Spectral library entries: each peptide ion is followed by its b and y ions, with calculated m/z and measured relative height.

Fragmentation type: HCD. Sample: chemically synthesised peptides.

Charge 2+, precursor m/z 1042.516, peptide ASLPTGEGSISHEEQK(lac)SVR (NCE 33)
175.119 (36.7)(y1) 361.219 (10.6)(y3)
561.336 (10.2)(y4) 689.394 (17.6)(y5)
807.890 (12.7)(y14++) 818.437 (14.3)(y6)
858.413 (9.7)(y15++) 906.940 (100.0)(y16++)
947.479 (12.0)(y7) 963.482 (7.8)(y17++)
1000.495 (52.4)(b11) 1084.538 (25.8)(y8)
1171.570 (65.2)(y9) 1284.654 (15.7)(y10)
1371.686 (15.4)(y11) 1428.708 (27.4)(y12)
1614.772 (12.6)(y14) 1715.819 (10.4)(y15)
1812.872 (11.4)(y16)

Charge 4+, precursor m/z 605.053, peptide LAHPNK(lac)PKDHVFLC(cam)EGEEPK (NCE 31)
147.113 (15.7)(y1) 185.128 (4.5)(b2)
187.108 (1.3)(y3++) 244.166 (49.1)(y2)
267.145 (0.5)(b5++) 322.187 (53.4)(b3)
373.208 (4.6)(y3) 404.216 (9.4)(b10+++)
419.240 (3.4)(b4) 437.239 (5.0)(b11+++)
486.261 (5.2)(b12+++) 502.251 (4.7)(y4)
533.283 (3.9)(b5) 559.272 (37.3)(y5)
605.820 (100.0)(b10++) 620.314 (2.0)(b15+++)
655.354 (43.3)(b11++) 682.335 (1.5)(b17+++)
688.315 (24.6)(y6) 728.888 (26.7)(b12++)
733.399 (0.3)(b6) 785.430 (11.3)(b13++)
842.904 (1.3)(y14++) 942.962 (1.4)(y15++)

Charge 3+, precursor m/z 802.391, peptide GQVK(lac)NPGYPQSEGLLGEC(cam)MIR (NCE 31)
175.119 (100.0)(y1) 186.087 (81.8)(b2)
285.156 (30.1)(b3) 288.203 (25.7)(y2)
300.161 (51.5)(b5++) 419.243 (14.6)(y3)
485.272 (38.5)(b4) 507.256 (3.1)(b9++)
599.315 (55.9)(b5) 614.801 (3.5)(b11++)
679.323 (9.1)(b12++) 696.834 (3.1)(y12++)
707.833 (3.4)(b13++) 745.361 (2.6)(y13++)
753.389 (21.8)(b7) 765.338 (56.9)(y6)
855.403 (6.1)(y15++) 903.929 (4.0)(y16++)
916.452 (94.7)(b8) 991.506 (8.9)(y8)
993.965 (4.7)(b18++) 1013.505 (2.5)(b9)
1061.009 (0.4)(y18++) 1228.596 (6.1)(b11)
1264.602 (1.8)(y11) 1357.638 (1.2)(b12)
1392.661 (1.2)(y12) 1414.660 (5.1)(b13)
1489.714 (12.3)(y13) 1527.744 (9.4)(b14)

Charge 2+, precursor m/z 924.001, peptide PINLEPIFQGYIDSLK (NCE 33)
147.113 (5.0)(y1) 211.144 (38.5)(b2)
260.197 (3.9)(y2) 325.187 (100.0)(b3)
347.229 (8.9)(y3) 438.271 (27.3)(b4)
462.256 (8.9)(y4) 567.314 (26.3)(b5)
575.340 (10.8)(y5) 640.848 (2.9)(y11++)
664.366 (3.6)(b6) 738.403 (7.7)(y6)
777.451 (1.2)(b7) 795.425 (22.2)(y7)
923.483 (8.4)(y8) 1070.552 (27.1)(y9)
1183.636 (5.8)(y10) 1280.688 (93.9)(y11)
1409.731 (15.2)(y12) 1522.815 (5.7)(y13)
1636.858 (7.0)(y14)

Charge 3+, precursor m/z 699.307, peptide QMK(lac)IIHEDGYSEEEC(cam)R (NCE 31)
175.119 (100.0)(y1) 232.600 (3.2)(y3++)
260.106 (19.2)(b2) 412.228 (6.7)(b6++)
460.222 (7.8)(b3) 464.192 (2.7)(y3)
476.750 (10.2)(b7++) 486.690 (2.9)(y7++)
515.201 (2.9)(y8++) 534.263 (5.0)(b8++)
562.774 (19.5)(b9++) 573.307 (4.5)(b4)
593.235 (1.2)(y4) 752.343 (2.3)(b12++)
809.309 (1.3)(y6) 881.385 (1.9)(b14++)
918.907 (3.5)(y14++) 1029.394 (30.1)(y8)
1067.519 (0.9)(b8) 1124.541 (2.0)(b9)
1273.464 (2.1)(y10)

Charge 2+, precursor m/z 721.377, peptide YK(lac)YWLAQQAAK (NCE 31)
147.113 (15.1)(y1) 218.150 (11.6)(y2)
273.156 (2.4)(y5++) 289.187 (7.0)(y3)
364.187 (100.0)(b2) 413.710 (2.8)(b5++)
417.246 (20.6)(y4) 513.258 (0.9)(b7++)
527.250 (36.1)(b3) 545.304 (15.4)(y5)
577.287 (2.8)(b8++) 616.341 (42.7)(y6)
639.846 (1.4)(y10++) 729.425 (38.1)(y7)
826.413 (1.4)(b5) 897.451 (1.1)(b6)
915.505 (46.2)(y8) 1078.568 (53.4)(y9)
1224.605 (0.9)(b9) 1278.684 (3.3)(y10)

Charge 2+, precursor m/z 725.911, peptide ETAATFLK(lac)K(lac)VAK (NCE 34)
147.113 (37.0)(y1) 218.150 (46.0)(y2)
231.098 (23.7)(b2) 302.135 (25.4)(b3)
317.218 (26.7)(y3) 415.771 (5.5)(y6++)
489.305 (5.6)(y7++) 517.334 (67.4)(y4)
621.288 (4.1)(b6) 661.390 (12.8)(y11++)
717.451 (78.2)(y5) 830.535 (100.0)(y6)
977.603 (97.1)(y7) 1078.651 (91.7)(y8)
1149.688 (32.4)(y9) 1220.725 (31.7)(y10)

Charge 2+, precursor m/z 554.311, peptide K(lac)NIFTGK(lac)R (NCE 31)
175.119 (17.2)(y1) 267.156 (0.8)(y4++)
315.166 (64.2)(b2) 340.690 (0.4)(y5++)
397.232 (1.2)(y6++) 428.250 (30.1)(b3)
432.257 (15.7)(y3) 454.253 (0.2)(y7++)
533.304 (44.7)(y4) 575.319 (1.1)(b4)
680.373 (100.0)(y5) 733.388 (0.3)(b6)
793.457 (50.0)(y6) 907.500 (28.7)(y7)

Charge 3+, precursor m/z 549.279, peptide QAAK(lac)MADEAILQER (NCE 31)
175.119 (47.0)(y1) 216.614 (1.1)(y3++)
236.132 (7.3)(b4++) 271.140 (27.2)(b3)
273.156 (6.4)(y4++) 304.162 (11.5)(y2)
329.698 (1.9)(y5++) 337.171 (8.3)(b6++)
394.684 (1.8)(b7++) 432.220 (43.7)(y3)
459.205 (4.6)(b8++) 471.256 (23.4)(b4)
545.304 (100.0)(y4) 551.266 (0.9)(b10++)
602.297 (9.9)(b5) 658.388 (44.9)(y5)
729.425 (30.2)(y6) 788.361 (13.6)(b7)
858.468 (10.2)(y7) 917.403 (4.3)(b8)
973.495 (6.1)(y8) 988.440 (5.2)(b9)
1044.532 (0.7)(y9) 1175.573 (1.6)(y10)

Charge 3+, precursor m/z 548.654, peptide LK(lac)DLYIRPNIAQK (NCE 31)
138.089 (2.6)(y2++) 147.113 (60.4)(y1)
230.150 (11.0)(y4++) 275.171 (7.3)(y2)
314.207 (18.2)(b2) 346.208 (17.4)(y3)
413.748 (3.2)(y7++) 429.234 (35.9)(b3)
470.290 (14.7)(y8++) 542.318 (10.4)(b4)
551.822 (25.6)(y9++) 593.335 (31.4)(b9++)
608.364 (22.2)(y10++) 665.878 (100.0)(y11++)
765.936 (58.0)(y12++) 826.489 (2.7)(y7)
939.573 (5.2)(y8) 1102.637 (11.2)(y9)
1185.663 (16.0)(b9) 1215.721 (2.3)(y10)
1330.748 (1.9)(y11) 1369.784 (4.3)(b11)

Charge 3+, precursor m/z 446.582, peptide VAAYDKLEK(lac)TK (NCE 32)
147.113 (57.1)(y1) 171.113 (62.2)(b2)
248.160 (14.9)(y2) 409.753 (11.2)(y6++)
445.735 (11.6)(b8++) 448.277 (19.3)(y3)
467.266 (29.7)(y7++) 545.793 (0.5)(b9++)
548.798 (46.3)(y8++) 577.319 (20.3)(y4)
584.316 (100.0)(y9++) 596.316 (2.4)(b10++)
619.835 (83.3)(y10++) 690.403 (38.0)(y5)
761.419 (0.6)(b7) 818.498 (16.9)(y6)
933.525 (24.0)(y7) 1096.589 (4.1)(y8)